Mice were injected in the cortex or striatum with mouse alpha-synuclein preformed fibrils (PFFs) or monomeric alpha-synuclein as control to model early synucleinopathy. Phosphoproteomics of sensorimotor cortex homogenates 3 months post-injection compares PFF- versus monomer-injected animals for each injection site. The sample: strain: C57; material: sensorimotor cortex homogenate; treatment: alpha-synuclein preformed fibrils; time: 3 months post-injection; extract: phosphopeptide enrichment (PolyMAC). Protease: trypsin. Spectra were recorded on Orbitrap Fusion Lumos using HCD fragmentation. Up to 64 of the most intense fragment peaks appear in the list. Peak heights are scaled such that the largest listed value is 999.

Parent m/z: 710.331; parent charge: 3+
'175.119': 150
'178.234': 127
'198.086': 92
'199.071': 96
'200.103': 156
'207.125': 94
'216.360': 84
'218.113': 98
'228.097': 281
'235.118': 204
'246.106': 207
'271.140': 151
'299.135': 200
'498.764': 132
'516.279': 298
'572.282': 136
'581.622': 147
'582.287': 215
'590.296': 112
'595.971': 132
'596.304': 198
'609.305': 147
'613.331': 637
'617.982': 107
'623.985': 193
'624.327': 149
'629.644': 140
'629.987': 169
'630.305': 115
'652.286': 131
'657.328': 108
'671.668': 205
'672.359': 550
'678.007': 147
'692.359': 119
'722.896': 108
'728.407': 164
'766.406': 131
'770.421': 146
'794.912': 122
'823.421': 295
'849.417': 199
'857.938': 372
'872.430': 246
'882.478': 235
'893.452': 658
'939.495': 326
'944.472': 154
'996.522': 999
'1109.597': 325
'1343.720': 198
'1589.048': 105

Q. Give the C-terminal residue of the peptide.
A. Lysine, symbol K.

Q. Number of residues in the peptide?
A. 23 residues in total.

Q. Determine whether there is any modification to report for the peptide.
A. Yes, specifically phosphorylation on S5.

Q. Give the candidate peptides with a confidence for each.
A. SGTAS(ph)GGSTPHLGGPGPGRPSSK
Chance of being right: 98%

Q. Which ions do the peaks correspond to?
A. 207.125 internal-PH-CO, 218.113 a3+, 228.097 b3-H2O+, 235.118 internal-PH, 246.106 b3+, 299.135 b4-H2O+, 498.764 y11++, 613.331 y6-H2O+, 672.359 y14++, 722.896 y15++, 728.407 y7+, 766.406 y16++, 794.912 y17++, 823.421 y18++, 857.938 y19-H3PO4++, 882.478 y9+, 893.452 y20-H3PO4++, 939.495 y10+, 996.522 y11+, 1109.597 y12+, 1343.720 y14+

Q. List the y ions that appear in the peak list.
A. y7, y9, y10, y11, y12, y14, y15, y16, y17 and y18.

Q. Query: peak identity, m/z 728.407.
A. The ion observed at m/z 728.407 is y7+. It represents the last 7 residues (PGRPSSK), charge 1+.

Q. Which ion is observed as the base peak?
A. The m/z 996.522 peak is y11+, meaning the last 11 residues (GGPGPGRPSSK), charge 1+.